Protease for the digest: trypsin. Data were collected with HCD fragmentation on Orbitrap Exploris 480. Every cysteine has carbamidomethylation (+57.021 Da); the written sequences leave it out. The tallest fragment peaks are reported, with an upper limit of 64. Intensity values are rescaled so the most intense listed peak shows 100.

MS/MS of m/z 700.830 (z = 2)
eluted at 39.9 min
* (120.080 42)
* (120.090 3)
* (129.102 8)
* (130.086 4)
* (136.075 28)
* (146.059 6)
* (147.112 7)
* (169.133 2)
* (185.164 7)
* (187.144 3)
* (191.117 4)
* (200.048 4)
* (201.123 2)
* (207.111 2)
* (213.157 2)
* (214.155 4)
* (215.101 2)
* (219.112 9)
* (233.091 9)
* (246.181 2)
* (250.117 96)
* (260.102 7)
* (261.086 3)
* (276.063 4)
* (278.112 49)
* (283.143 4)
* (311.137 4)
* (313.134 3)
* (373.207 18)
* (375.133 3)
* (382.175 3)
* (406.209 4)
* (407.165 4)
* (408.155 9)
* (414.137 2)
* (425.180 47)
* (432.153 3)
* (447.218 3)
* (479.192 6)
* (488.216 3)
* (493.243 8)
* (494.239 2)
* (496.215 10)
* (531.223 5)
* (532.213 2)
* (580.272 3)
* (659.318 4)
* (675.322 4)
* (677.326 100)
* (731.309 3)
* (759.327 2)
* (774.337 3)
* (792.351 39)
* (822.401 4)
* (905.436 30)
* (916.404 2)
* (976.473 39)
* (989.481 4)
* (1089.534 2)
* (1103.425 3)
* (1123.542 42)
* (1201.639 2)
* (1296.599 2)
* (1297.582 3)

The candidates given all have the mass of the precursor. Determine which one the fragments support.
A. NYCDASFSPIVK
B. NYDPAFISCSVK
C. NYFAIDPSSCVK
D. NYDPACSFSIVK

NYFAIDPSSCVK (C). The number of matched b and y ions is 4 for A, 6 for B, 13 for C and 4 for D.

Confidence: 99%
Identified fragments: y1 (147.11), y2 (246.18), y3 (406.21), y4 (493.24), y5 (580.27), y6 (677.33), y7 (792.35), y8 (905.44), y9 (976.47), y10 (1123.54), b2 (278.11), b3 (425.18), b4 (496.22), y1-18 (129.10), y1-17 (130.09), y6-18 (659.32), y7-18 (774.34), b2-18 (260.10), b2-17 (261.09), b3-18 (407.17), b3-17 (408.16), b4-17 (479.19), a2 (250.12), internal-FA-28 (191.12), internal-FA (219.11), internal-YF-28 (283.14), internal-YF (311.14), internal-YFA (382.18), internal-PSSC (432.15), internal-FAID (447.22), internal-PSSCV (531.22), immonium F (120.08), immonium Y (136.08)